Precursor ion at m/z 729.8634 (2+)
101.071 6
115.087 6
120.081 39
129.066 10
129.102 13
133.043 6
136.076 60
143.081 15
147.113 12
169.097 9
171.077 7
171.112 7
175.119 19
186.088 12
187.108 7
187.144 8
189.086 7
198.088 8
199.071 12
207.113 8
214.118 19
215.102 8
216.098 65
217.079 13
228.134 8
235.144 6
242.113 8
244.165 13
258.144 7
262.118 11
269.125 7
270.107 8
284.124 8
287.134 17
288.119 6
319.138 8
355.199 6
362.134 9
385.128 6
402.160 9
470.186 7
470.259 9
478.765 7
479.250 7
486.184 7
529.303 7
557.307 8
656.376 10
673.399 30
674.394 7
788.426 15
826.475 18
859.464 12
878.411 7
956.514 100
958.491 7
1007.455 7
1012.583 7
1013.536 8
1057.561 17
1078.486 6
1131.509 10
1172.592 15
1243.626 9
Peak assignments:
internal-PA 169.097
internal-AV 171.112
y1+ 175.119
internal-NA 186.088
b2-H2O+ 198.088
b2-NH3+ 199.071
b2+ 216.098
internal-LN 228.134
b3-H2O+ 269.125
b3-NH3+ 270.107
internal-PAD 284.124
b3+ 287.134
internal-ADT 288.119
b4+ 402.160
y9++ 478.765
b5-NH3+ 486.184
y6-NH3+ 656.376
y6+ 673.399
y7+ 788.426
y8+ 859.464
y9+ 956.514
y10+ 1057.561
y11+ 1172.592
y12+ 1243.626
Best candidate: TNADTPADTLNAVR
Reliability: high
Modified residues: none
Theoretical neutral mass: 1457.7110 Da
Matched intensity: 49%
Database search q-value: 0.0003
Measured neutral mass: 1457.712 Da
Likely interfering peptide: FNGQSVGIVANQPK [z=2] - y1+ 147.113, y2+ 244.165, b2+ 262.118, b3+ 319.138, y5+ 557.307, y8+ 826.475, y10+ 1012.583

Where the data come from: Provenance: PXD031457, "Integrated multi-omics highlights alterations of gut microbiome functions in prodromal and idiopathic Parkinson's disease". Sample conditions: organism: human gut metagenome; material: feces. Digestion of the proteins employed trypsin. Instrument = Q Exactive HF.